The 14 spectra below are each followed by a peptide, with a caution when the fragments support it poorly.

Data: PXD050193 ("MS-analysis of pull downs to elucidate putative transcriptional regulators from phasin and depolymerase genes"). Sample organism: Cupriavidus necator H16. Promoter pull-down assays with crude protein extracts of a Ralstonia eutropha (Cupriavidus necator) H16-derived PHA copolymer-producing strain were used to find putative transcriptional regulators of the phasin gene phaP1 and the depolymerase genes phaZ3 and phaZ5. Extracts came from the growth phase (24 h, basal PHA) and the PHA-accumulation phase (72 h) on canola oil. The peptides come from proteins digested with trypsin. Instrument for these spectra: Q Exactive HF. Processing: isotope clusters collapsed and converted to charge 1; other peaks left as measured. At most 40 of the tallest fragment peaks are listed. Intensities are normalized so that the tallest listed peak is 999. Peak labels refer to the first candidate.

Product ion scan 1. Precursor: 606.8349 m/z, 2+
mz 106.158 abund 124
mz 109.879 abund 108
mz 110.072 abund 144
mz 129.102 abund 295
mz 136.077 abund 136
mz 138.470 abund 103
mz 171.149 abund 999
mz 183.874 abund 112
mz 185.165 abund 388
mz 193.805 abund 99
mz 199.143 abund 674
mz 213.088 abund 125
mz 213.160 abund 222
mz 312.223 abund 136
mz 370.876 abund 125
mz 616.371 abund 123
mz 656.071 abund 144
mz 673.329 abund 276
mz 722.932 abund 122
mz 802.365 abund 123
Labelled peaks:
129.102 y1-H2O
171.149 a2
185.165 internal VL-CO
199.143 b2
213.088 internal PD
213.160 internal VL
312.223 b3
673.329 y6
802.365 y7
Top candidate: VVLVEPDWAGK
How sure: probable
Lower-ranked matches: n/a
Cleavages seen: 4 of 10

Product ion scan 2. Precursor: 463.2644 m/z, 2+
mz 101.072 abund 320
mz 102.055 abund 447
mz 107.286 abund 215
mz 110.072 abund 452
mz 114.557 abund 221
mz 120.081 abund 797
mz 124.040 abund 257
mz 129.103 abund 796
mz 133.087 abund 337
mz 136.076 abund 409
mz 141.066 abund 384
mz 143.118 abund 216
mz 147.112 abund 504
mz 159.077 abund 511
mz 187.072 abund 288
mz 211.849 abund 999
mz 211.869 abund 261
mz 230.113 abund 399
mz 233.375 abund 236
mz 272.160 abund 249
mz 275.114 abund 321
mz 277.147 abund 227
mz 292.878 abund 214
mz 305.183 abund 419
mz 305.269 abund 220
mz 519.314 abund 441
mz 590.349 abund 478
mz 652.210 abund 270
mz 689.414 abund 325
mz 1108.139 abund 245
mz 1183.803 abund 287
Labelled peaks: nothing assigned
Top candidate: unidentified

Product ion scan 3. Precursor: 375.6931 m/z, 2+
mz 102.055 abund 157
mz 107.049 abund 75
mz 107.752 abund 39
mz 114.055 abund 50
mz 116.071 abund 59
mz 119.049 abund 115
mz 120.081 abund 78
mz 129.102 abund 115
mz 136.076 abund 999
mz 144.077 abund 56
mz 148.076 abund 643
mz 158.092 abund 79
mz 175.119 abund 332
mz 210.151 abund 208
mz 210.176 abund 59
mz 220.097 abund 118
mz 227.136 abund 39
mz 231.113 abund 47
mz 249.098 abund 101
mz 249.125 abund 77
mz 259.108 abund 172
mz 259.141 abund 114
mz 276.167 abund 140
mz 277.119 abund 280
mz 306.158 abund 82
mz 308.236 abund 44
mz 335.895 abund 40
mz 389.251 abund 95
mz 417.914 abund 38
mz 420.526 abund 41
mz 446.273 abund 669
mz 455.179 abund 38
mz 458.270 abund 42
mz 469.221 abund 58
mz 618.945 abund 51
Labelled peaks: nothing assigned
Top candidate: no peptide assigned

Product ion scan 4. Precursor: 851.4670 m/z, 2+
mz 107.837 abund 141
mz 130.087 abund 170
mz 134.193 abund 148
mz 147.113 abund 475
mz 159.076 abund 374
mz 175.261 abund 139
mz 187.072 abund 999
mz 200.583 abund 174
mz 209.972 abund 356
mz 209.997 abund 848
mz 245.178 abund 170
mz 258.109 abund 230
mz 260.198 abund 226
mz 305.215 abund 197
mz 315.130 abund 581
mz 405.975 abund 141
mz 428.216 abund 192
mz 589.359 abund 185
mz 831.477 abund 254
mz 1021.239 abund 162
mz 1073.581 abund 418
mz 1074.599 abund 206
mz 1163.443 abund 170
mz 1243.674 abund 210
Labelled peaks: nothing assigned
Top candidate: unassigned

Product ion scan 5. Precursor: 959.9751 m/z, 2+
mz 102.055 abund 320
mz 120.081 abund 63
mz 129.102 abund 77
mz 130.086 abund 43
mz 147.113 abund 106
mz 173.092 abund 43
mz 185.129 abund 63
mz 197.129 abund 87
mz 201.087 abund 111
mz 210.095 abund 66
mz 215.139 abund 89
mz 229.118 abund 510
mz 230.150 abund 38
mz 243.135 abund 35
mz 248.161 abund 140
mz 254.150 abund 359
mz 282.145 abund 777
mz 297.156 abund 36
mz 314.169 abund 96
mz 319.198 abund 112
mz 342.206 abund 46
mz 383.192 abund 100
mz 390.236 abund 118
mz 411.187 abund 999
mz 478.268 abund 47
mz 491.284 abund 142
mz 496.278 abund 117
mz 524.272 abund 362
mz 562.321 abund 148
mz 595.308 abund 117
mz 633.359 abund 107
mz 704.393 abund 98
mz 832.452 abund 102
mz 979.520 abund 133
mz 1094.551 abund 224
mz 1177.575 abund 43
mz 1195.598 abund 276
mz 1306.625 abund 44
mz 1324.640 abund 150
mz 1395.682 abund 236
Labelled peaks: nothing assigned
Top candidate: unknown

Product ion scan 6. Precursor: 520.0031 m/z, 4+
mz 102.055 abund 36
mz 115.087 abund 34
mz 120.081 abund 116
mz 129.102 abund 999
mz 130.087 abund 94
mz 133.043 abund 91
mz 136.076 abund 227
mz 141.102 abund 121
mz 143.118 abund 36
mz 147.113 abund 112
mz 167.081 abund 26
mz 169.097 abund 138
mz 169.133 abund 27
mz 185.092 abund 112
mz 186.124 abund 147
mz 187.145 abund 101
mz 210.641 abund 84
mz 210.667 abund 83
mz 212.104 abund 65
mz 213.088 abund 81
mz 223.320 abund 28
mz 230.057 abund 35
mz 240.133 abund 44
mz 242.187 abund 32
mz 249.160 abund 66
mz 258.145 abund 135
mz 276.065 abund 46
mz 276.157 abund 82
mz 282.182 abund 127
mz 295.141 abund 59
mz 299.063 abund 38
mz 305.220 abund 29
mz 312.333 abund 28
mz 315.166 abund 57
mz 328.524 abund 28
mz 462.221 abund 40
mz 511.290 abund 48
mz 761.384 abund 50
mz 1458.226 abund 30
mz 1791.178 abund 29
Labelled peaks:
102.055 immonium E
129.102 y1-H2O
130.087 y1-NH3
147.113 y1
258.145 y2-H2O
276.157 y2
Top candidate: KTGQGEGGQGSQGGQGTSKAEK
How sure: uncertain
Lower-ranked matches: n/a

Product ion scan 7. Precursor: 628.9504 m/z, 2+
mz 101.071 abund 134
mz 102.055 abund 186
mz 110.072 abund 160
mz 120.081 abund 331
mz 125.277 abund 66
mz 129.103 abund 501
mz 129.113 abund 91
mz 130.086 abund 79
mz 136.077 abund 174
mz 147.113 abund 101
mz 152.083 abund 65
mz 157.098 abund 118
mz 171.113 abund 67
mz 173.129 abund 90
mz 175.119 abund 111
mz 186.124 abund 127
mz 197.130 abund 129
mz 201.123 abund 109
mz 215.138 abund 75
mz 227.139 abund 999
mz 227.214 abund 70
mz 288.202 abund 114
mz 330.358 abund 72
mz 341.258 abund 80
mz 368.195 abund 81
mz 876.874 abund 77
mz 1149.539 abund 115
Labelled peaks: nothing assigned
Top candidate: unknown

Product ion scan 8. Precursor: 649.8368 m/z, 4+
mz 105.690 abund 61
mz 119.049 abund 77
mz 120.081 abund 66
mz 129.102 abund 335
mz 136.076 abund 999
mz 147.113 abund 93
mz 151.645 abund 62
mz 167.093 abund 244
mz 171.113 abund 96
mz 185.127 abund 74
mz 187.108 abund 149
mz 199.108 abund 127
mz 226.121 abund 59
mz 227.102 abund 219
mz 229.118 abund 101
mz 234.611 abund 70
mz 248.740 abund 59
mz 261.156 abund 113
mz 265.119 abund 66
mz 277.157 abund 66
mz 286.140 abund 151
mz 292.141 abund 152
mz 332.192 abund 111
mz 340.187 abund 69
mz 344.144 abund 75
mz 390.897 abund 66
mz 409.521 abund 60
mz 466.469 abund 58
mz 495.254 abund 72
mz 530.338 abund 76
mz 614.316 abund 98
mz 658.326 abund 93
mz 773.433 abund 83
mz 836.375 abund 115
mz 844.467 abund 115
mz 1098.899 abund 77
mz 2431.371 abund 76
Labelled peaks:
129.102 y1-H2O
136.076 immonium Y
147.113 y1
286.140 internal VAD
344.144 internal DVE
530.338 y5
614.316 b6
773.433 y7
844.467 y8
Top candidate: KVAEDAYSVVADVEYLAQDGAVRK
How sure: uncertain
Lower-ranked matches: n/a

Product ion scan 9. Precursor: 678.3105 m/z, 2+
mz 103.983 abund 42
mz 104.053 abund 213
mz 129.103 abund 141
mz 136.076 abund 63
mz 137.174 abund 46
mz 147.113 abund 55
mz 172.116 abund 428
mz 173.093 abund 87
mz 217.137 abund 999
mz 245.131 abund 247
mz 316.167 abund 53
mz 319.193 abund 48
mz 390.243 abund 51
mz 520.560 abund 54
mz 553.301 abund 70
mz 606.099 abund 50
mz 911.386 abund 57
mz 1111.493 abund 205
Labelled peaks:
104.053 immonium M
129.103 y1-H2O
136.076 immonium Y
147.113 y1
173.093 internal AT
217.137 a2
245.131 b2
316.167 b3
319.193 y3
553.301 y5
1111.493 y11
Top candidate: MIAEDGADYATAK
How sure: probable
Lower-ranked matches: n/a
Cleavages seen: 5 of 12
Organism: Cupriavidus necator

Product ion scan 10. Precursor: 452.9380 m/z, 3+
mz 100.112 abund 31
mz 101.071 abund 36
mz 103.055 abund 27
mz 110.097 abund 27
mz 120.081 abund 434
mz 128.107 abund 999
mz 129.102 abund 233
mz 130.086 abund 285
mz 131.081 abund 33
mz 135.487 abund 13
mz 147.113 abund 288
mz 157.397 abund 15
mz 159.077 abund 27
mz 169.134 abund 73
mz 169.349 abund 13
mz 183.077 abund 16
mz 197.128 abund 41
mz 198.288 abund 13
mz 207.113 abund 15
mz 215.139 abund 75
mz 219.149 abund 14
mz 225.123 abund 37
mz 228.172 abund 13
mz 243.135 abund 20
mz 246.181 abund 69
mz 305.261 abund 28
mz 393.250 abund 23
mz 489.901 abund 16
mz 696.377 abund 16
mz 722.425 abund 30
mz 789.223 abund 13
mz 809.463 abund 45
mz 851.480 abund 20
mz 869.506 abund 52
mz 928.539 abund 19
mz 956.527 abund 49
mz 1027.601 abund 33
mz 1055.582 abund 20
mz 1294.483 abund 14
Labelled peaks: nothing assigned
Top candidate: no peptide assigned

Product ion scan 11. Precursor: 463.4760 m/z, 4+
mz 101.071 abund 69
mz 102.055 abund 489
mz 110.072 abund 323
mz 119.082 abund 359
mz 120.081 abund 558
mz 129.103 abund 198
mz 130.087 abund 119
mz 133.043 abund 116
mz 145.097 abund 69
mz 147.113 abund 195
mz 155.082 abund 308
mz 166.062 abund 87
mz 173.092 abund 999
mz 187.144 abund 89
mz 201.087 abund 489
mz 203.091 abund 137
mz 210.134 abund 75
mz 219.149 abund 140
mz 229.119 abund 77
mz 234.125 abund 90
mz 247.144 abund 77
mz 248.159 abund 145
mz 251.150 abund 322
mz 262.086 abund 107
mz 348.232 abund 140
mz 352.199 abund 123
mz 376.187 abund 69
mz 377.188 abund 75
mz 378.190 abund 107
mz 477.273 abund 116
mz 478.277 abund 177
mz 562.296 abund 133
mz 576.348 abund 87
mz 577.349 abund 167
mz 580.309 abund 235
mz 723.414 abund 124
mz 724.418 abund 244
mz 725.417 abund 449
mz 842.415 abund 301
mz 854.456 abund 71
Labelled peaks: nothing assigned
Top candidate: not identified

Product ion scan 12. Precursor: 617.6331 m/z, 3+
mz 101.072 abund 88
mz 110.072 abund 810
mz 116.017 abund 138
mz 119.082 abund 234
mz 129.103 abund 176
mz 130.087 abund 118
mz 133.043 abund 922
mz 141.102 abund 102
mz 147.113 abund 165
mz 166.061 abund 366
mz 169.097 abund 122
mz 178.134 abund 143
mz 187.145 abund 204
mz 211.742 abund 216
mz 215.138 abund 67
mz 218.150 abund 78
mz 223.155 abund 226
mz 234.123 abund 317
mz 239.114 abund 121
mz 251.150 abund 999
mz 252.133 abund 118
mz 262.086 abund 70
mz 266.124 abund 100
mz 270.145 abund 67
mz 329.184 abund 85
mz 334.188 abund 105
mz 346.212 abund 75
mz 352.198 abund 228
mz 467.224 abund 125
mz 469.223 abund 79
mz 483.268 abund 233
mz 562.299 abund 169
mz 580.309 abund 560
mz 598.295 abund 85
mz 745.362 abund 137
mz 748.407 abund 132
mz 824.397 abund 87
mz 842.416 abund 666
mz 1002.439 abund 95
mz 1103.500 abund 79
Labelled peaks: nothing assigned
Top candidate: no peptide assigned

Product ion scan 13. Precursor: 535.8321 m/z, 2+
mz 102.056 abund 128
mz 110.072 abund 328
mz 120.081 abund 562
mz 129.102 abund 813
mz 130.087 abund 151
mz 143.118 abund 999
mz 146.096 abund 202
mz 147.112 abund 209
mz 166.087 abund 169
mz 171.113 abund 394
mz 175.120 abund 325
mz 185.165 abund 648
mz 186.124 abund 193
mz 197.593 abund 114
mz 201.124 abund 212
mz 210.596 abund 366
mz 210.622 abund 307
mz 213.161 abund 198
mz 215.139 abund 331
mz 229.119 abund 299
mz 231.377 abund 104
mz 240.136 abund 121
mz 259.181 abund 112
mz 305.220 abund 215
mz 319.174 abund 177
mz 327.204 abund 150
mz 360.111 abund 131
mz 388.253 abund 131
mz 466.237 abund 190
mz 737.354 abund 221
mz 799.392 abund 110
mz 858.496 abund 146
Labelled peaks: nothing assigned
Top candidate: none found

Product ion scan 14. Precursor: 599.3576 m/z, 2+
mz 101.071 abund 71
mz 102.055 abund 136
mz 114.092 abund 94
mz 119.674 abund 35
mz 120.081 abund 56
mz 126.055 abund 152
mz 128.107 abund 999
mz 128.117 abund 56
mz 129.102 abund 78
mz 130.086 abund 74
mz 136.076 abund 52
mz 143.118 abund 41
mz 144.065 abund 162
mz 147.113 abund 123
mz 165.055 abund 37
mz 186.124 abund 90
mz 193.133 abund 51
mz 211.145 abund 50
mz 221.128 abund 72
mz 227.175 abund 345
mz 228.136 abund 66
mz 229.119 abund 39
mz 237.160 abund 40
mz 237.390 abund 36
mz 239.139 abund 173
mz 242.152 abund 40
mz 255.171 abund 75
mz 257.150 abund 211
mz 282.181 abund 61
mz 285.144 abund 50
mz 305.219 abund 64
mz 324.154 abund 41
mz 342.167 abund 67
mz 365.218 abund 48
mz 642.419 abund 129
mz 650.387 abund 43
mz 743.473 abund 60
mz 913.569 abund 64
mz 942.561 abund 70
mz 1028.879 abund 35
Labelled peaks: nothing assigned
Top candidate: unknown